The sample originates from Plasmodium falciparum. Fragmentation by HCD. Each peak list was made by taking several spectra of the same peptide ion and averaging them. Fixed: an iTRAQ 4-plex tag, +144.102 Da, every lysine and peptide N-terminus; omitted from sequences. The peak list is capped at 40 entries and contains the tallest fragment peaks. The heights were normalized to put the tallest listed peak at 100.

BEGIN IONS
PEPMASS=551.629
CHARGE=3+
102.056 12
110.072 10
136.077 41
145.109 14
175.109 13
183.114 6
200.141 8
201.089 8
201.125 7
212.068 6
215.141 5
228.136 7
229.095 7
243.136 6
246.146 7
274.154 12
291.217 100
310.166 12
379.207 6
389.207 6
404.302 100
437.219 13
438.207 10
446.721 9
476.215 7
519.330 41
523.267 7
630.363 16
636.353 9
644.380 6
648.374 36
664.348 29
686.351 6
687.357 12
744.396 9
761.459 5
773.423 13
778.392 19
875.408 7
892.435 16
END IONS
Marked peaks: 291.217 y1; 404.302 y2; 519.330 y3; 648.374 y4; 761.459 y5; 274.154 b1; 437.219 b2; 664.348 b4; 778.392 b5; 892.435 b6; 630.363 y4-H2O; 875.408 b6-NH3; 523.267 a3; 636.353 a4; 200.141 int NI-CO; 215.141 int LE-CO; 228.136 int NI; 229.095 int NN; 243.136 int LE; 102.056 imm(E); 136.077 imm(Y); 145.109 tag ion
Call: EYNINNLEDLK
Match confidence: 99%
Modified residues: only the fixed ones; Molecular formula: C67[13C]6H117N17[15N]2O24; Intensity explained: 77%; Bond coverage: 9 of 10; Order taken from the database: N3-I4